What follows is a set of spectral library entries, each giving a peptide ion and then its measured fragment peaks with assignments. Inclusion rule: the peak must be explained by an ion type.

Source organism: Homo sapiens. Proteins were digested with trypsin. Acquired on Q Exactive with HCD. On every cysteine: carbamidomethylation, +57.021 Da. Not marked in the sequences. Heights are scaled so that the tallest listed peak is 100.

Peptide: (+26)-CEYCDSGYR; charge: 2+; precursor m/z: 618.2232
moz=133.042, h=10, assignment=imm(C(cam)) | moz=136.075, h=21, assignment=imm(Y) | moz=158.091, h=2, assignment=y1-NH3+ | moz=159.057, h=17, assignment=a1+ | moz=175.118, h=15, assignment=y1+
moz=187.052, h=2, assignment=b1+ | moz=288.099, h=60, assignment=a2+ | moz=316.094, h=51, assignment=b2+ | moz=338.179, h=3, assignment=y2+ | moz=379.149, h=3, assignment=y6++
moz=395.201, h=7, assignment=y3+ | moz=451.162, h=9, assignment=a3+ | moz=465.207, h=3, assignment=y4-NH3+ | moz=479.157, h=9, assignment=b3+ | moz=482.233, h=54, assignment=y4+
moz=580.231, h=3, assignment=y5-NH3+ | moz=597.260, h=33, assignment=y5+ | moz=609.214, h=6, assignment=precursor-H2O++ | moz=739.272, h=2, assignment=y6-H2O+ | moz=740.263, h=6, assignment=y6-NH3+
moz=757.289, h=68, assignment=y6+ | moz=903.324, h=4, assignment=y7-NH3+ | moz=920.351, h=100, assignment=y7+ | moz=1031.377, h=7, assignment=y8-H2O+ | moz=1049.386, h=6, assignment=y8+
Reliability: 90%

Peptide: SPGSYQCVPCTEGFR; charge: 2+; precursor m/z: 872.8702
moz=136.075, h=5, assignment=imm(Y) | moz=155.081, h=2, assignment=int PG | moz=157.096, h=8, assignment=a2+ | moz=175.118, h=4, assignment=y1+ | moz=185.091, h=5, assignment=b2+
moz=224.101, h=5, assignment=b3-H2O+ | moz=242.112, h=9, assignment=b3+ | moz=292.127, h=3, assignment=int YQ | moz=301.149, h=2, assignment=a4+ | moz=311.133, h=6, assignment=b4-H2O+
moz=329.143, h=8, assignment=b4+ | moz=379.206, h=8, assignment=y3+ | moz=433.694, h=2, assignment=y7++ | moz=464.212, h=5, assignment=a5+ | moz=474.195, h=7, assignment=b5-H2O+
moz=492.205, h=4, assignment=b5+ | moz=508.248, h=3, assignment=y4+ | moz=533.232, h=5, assignment=int PGSYQ | moz=602.251, h=4, assignment=b6-H2O+ | moz=603.241, h=2, assignment=b6-NH3+
moz=609.297, h=3, assignment=y5+ | moz=620.264, h=5, assignment=b6+ | moz=693.264, h=2, assignment=int PGSYQC | moz=769.327, h=4, assignment=y6+ | moz=780.294, h=4, assignment=b7+
moz=829.355, h=8, assignment=y14++ | moz=849.351, h=4, assignment=y7-NH3+ | moz=851.368, h=3, assignment=a8+ | moz=861.353, h=4, assignment=b8-H2O+ | moz=863.864, h=2, assignment=precursor-H2O++
moz=864.360, h=4, assignment=precursor-NH3++ | moz=866.378, h=100, assignment=y7+ | moz=879.362, h=8, assignment=b8+ | moz=965.446, h=17, assignment=y8+ | moz=1108.459, h=2, assignment=y9-NH3+
moz=1125.477, h=34, assignment=y9+ | moz=1235.515, h=2, assignment=y10-H2O+ | moz=1236.512, h=6, assignment=y10-NH3+ | moz=1253.535, h=21, assignment=y10+ | moz=1416.599, h=14, assignment=y11+
moz=1503.629, h=5, assignment=y12+ | moz=1560.647, h=10, assignment=y13+
Reliability: 99%